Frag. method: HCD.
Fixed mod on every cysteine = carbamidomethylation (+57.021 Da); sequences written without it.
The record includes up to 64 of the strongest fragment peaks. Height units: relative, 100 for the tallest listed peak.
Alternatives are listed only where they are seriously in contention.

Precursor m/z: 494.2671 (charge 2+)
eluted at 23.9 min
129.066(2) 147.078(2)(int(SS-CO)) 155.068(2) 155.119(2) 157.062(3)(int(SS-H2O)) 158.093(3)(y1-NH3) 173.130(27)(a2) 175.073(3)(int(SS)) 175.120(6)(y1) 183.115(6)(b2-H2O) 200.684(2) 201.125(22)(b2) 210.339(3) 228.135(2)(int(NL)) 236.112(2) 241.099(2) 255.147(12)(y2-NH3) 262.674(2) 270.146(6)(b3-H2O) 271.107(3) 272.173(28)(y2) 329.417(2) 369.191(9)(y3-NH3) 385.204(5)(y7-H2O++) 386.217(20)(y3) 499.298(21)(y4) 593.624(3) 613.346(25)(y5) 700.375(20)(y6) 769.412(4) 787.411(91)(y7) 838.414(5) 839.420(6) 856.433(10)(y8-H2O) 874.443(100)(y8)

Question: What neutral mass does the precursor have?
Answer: Applying (m/z − 1.00728) × 2 yields 986.520 Da.

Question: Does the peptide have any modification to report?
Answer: No reportable modification.

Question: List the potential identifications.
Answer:
* ISSSNLNPR 99%

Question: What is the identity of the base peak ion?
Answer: m/z 874.443 is labelled y8, which refers to the last 8 residues (SSSNLNPR), charge 1+.

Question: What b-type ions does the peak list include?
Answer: b2.

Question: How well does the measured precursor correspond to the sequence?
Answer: By calculation the m/z is 494.2645, which means an error of +5.2 ppm.

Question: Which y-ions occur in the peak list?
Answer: y1, y2, y3, y4, y5, y6, y7 and y8.